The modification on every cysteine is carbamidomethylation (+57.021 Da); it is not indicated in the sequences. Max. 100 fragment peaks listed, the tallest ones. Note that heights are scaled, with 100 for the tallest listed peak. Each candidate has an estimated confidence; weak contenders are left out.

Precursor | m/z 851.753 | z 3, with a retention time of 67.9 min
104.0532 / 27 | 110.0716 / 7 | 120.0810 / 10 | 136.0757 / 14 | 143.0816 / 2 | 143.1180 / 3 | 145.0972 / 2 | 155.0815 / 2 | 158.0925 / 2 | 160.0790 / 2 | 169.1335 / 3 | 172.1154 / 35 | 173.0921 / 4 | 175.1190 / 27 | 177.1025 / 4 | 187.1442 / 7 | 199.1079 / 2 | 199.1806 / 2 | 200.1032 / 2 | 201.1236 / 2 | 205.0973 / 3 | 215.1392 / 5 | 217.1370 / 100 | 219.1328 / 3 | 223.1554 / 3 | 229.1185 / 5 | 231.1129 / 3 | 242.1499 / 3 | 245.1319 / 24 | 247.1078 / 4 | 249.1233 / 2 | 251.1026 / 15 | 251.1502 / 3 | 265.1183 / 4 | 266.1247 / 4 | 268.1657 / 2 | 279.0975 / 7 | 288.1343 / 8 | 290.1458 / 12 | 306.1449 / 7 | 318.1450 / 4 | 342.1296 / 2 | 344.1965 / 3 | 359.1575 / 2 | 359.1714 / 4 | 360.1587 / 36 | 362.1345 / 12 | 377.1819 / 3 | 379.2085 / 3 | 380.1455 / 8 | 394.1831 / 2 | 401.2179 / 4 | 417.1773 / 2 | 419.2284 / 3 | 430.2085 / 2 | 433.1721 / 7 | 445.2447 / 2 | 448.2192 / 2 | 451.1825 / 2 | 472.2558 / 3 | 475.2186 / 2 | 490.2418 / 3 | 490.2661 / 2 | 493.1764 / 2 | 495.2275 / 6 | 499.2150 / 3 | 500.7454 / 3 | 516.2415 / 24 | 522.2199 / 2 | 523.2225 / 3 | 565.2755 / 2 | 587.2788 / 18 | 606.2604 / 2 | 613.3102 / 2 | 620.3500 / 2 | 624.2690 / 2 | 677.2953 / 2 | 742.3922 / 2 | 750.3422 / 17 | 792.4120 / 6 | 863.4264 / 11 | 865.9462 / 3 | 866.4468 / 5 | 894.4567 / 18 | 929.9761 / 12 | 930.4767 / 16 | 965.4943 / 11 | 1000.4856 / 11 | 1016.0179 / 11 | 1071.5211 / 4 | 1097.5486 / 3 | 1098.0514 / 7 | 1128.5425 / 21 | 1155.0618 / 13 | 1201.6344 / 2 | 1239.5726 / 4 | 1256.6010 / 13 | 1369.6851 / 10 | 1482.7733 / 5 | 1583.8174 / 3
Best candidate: MIDYTAAGFTLLQGAHLYAPEDR (99%)
Formula: C115H173N29O35S
Calculated monoisotopic mass: 2552.2370 Da
Intensity explained: 86%
Cleavages seen: 20 of 22
From protein: Isoaspartyl dipeptidase (iadA, P39377)
Annotation: 104.0532 -> immonium M; 110.0716 -> immonium H; 120.0810 -> immonium F; 136.0757 -> immonium Y; 143.0816 -> internal-AA; 145.0972 -> internal-TA-CO; 155.0815 -> internal-TA-H2O; 158.0925 -> y1-NH3; 173.0921 -> internal-TA; 175.1190 -> y1; 177.1025 -> internal-GF-CO; 187.1442 -> internal-TL-CO; 200.1032 -> internal-AAG; 201.1236 -> internal-ID-CO; 205.0973 -> internal-GF; 215.1392 -> internal-TL; 217.1370 -> a2; 223.1554 -> internal-HL-CO; 229.1185 -> internal-ID; 231.1129 -> internal-FT-H2O; 242.1499 -> internal-LQ; 245.1319 -> b2; 247.1078 -> internal-YT-H2O; 249.1233 -> internal-FT; 251.1026 -> internal-DY-CO; 251.1502 -> internal-HL; 265.1183 -> internal-YT; 266.1247 -> internal-GAH; 279.0975 -> internal-DY; 288.1343 -> internal-GFT-H2O; 290.1458 -> y2; 306.1449 -> internal-GFT; 342.1296 -> internal-PED; 360.1587 -> b3; 362.1345 -> internal-DYT-H2O; 377.1819 -> internal-AGFT; 379.2085 -> internal-GAHL; 380.1455 -> internal-DYT; 394.1831 -> internal-QGAH; 419.2284 -> internal-GFTL; 445.2447 -> internal-LYAP; 451.1825 -> internal-DYTA; 495.2275 -> a4; 499.2150 -> y4-NH3; 500.7454 -> y8 2+; 516.2415 -> y4; 523.2225 -> b4; 587.2788 -> y5; 606.2604 -> b5-H2O; 624.2690 -> b5; 677.2953 -> b6-H2O; 750.3422 -> y6; 792.4120 -> y14 2+; 863.4264 -> y7; 865.9462 -> y15 2+; 866.4468 -> y15 2+ isotope; 894.4567 -> y16 2+; 929.9761 -> y17 2+; 930.4767 -> y17 2+ isotope; 965.4943 -> y18 2+; 1000.4856 -> y8; 1016.0179 -> y19 2+; 1071.5211 -> y9; 1097.5486 -> y20 2+; 1098.0514 -> y20 2+ isotope; 1128.5425 -> y10; 1155.0618 -> y21 2+; 1239.5726 -> y11-NH3; 1256.6010 -> y11; 1369.6851 -> y12; 1482.7733 -> y13; 1583.8174 -> y14

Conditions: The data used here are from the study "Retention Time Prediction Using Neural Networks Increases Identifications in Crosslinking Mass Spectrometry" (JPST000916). Material from Escherichia coli was analysed. Recorded for this sample: strain: K-12 BW25113; material: cell lysate (soluble high molecular weight proteome); treatment: crosslinked with disuccinimidyl suberate; extract: SEC fractions pooled, SCX and hSAX fractionation; fraction: SCX 18, hSAX 10. The peptides come from proteins digested with trypsin. MS used: Q Exactive.